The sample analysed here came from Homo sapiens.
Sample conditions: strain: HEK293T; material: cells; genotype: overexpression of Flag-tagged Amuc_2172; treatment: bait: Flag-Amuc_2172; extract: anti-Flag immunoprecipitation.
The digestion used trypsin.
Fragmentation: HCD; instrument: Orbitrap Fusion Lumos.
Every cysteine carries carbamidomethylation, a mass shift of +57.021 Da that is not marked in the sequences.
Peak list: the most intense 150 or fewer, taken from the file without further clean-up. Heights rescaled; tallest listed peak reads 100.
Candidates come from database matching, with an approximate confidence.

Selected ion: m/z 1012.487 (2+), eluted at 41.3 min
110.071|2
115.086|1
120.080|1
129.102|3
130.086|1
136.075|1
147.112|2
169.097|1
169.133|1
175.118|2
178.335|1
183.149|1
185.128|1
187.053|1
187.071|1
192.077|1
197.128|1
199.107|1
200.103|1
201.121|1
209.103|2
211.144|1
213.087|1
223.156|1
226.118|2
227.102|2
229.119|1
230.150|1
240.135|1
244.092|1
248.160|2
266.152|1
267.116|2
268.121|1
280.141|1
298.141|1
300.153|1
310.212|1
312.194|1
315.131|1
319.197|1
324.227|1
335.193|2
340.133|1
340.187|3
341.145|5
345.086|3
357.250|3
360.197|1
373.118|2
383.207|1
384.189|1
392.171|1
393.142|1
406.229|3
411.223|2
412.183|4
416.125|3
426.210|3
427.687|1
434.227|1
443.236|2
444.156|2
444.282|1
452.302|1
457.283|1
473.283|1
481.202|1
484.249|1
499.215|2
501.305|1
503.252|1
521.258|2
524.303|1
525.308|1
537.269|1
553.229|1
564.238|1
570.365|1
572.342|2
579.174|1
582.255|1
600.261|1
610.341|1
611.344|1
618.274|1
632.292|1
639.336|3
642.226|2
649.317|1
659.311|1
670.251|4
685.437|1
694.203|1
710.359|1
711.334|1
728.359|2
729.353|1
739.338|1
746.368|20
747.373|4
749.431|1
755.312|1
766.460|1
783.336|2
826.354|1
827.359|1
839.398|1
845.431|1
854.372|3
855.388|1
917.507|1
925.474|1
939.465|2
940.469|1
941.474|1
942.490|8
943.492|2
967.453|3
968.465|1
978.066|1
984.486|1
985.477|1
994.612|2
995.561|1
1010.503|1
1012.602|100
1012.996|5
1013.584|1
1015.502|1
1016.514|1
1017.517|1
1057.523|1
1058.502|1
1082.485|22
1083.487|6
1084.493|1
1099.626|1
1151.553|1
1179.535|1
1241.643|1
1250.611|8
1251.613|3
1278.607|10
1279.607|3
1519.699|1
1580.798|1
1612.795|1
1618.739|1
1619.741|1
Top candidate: M[+15.9949]GGE[-18.0106]APELALDPVPQDASTK (75%)
Measured neutral mass: 2022.959 Da
Marked peaks: 147.112 y1 +K | 248.160 y2 +T | 335.193 y3 +S | 406.229 y4 +A | 521.258 y5 +D | 649.317 y6 +Q | 746.368 y7 +P | 845.431 y8 +V | 942.490 y9 +P | 1057.523 y10 +D | 1241.643 y12 +AL | 373.118 b4 | 444.156 b5 +A | 670.251 b7 +PE | 783.336 b8 +L | 854.372 b9 +A | 967.453 b10 +L | 1082.485 b11 +D | 1179.535 b12 +P | 1278.607 b13 +V | 1618.739 b16 +PQD | 129.102 y1-H2O | 130.086 y1-NH3 | 230.150 y2-H2O | 503.252 y5-H2O | 632.292 y6-NH3 | 728.359 y7-H2O | 187.053 b2-H2O | 939.465 a10 | 1250.611 a13 | 169.097 int AP | 169.133 int PV-CO | 185.128 int LA | 187.071 int DA | 197.128 int PV | 199.107 int PE-CO | 213.087 int DP | 226.118 int PQ | 227.102 int PE | 229.119 int LD | 244.092 int QD | 298.141 int APE | 300.153 int ALD | 315.131 int QDA | 340.187 int PEL | 341.145 int PQD | 411.223 int APEL | 412.183 int PQDA | 499.215 int PQDAS | 537.269 int PVPQD | 600.261 int PQDAST | 639.336 int PELALD | 747.373 y7 M+1 | 940.469 a10 M+1 | 941.474 a10 M+2 | 943.492 y9 M+1 | 968.465 b10 M+1 | 1083.487 b11 M+1 | 1084.493 b11 M+2 | 1251.613 a13 M+1 | 1279.607 b13 M+1 | 1619.741 b16 M+1